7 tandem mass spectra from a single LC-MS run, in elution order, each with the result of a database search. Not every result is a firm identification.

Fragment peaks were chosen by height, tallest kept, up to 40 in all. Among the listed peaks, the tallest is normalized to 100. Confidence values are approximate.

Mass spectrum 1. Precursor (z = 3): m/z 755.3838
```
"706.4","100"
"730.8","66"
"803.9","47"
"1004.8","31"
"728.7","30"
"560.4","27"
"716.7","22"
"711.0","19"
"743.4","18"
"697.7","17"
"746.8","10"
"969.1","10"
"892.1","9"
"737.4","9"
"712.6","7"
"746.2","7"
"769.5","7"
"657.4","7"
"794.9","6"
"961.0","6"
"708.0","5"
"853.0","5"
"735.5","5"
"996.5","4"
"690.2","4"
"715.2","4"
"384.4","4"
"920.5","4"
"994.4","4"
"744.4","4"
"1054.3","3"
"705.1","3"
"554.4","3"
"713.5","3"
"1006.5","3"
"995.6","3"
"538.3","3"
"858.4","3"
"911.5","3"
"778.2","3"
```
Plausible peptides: no reliable match

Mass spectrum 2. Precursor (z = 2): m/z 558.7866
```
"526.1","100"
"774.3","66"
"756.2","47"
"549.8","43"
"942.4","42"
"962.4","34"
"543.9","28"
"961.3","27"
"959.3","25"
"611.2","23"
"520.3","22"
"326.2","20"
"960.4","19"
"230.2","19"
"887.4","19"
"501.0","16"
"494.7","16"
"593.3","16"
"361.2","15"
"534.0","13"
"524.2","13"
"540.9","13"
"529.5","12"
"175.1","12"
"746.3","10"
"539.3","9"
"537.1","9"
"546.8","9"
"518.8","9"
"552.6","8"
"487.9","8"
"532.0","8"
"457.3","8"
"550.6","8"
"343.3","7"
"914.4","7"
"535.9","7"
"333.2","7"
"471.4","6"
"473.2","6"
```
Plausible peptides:
1) [+229.1629]-MYSYPAR - 75%
Fragment ions: 774.3 [b4], 756.2 [y6], 549.8 [p-H2O 2+], 942.4 [b6], 611.2 [b3], 593.3 [y5 or b3-H2O], 361.2 [b1], 524.2 [b2], 175.1 [y1], 746.3 [a4], 343.3 [y3], 914.4 [a6], 333.2 [a1]

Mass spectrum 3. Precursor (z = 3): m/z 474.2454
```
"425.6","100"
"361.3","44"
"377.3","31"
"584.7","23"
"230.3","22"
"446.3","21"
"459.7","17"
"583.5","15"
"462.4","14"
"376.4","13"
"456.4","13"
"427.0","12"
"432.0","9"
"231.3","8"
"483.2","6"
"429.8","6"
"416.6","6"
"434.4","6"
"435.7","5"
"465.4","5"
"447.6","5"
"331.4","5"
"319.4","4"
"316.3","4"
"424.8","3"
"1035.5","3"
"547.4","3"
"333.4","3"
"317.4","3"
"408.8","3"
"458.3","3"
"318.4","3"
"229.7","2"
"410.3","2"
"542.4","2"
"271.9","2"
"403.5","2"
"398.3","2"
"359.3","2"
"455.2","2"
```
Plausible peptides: none found

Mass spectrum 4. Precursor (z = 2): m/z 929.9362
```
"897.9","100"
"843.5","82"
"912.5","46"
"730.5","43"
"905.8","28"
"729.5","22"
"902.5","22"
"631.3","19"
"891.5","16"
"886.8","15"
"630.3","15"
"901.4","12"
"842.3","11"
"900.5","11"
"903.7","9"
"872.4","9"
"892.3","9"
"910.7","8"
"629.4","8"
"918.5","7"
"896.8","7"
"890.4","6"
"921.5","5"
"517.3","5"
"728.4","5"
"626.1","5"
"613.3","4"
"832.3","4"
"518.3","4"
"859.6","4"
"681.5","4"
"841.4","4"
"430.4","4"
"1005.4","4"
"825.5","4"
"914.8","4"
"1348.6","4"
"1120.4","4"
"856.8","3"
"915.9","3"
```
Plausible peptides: unassigned

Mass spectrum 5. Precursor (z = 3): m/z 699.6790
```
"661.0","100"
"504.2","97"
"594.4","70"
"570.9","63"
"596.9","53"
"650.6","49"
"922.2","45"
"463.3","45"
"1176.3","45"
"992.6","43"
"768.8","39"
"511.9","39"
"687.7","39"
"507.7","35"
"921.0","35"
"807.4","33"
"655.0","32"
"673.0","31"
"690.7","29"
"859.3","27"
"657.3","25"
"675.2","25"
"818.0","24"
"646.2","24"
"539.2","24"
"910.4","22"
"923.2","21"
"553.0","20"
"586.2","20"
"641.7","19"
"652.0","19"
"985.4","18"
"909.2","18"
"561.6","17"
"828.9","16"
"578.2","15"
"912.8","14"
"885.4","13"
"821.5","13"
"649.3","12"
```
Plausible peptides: unidentified

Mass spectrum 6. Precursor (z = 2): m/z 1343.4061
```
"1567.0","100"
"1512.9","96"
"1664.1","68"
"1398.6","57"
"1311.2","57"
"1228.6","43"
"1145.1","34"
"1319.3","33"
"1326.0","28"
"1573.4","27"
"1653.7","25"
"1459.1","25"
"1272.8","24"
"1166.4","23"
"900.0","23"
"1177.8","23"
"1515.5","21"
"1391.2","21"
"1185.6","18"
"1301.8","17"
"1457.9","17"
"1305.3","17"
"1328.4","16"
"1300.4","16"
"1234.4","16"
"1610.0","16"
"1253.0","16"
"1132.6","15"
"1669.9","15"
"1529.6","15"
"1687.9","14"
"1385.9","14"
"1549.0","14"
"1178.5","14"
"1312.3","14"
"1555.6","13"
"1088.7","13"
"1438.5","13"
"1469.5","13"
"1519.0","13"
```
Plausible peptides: unknown

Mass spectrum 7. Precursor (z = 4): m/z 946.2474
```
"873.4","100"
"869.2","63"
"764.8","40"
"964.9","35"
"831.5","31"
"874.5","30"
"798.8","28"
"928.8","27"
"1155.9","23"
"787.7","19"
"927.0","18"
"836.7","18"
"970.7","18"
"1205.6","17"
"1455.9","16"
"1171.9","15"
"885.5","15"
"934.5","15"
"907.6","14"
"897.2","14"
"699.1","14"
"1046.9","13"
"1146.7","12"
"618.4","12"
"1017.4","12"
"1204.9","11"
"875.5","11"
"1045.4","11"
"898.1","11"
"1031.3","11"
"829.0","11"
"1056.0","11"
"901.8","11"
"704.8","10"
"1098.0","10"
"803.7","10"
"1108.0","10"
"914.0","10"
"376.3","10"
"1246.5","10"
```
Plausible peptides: unidentified

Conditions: The biological source of the sample is Homo sapiens. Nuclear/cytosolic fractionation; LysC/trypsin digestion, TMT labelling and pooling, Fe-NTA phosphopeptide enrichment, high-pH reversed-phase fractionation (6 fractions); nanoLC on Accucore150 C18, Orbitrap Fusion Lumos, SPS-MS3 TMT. Experimental condition: strain: HEK293T; material: cells; extract: phosphopeptide enrichment (Fe-NTA); fraction: 6. Digestion protease: trypsin. Fragmentation by CID; spectra measured on Orbitrap Fusion Lumos. Low-resolution MS/MS; allow 0.5 m/z on fragment masses.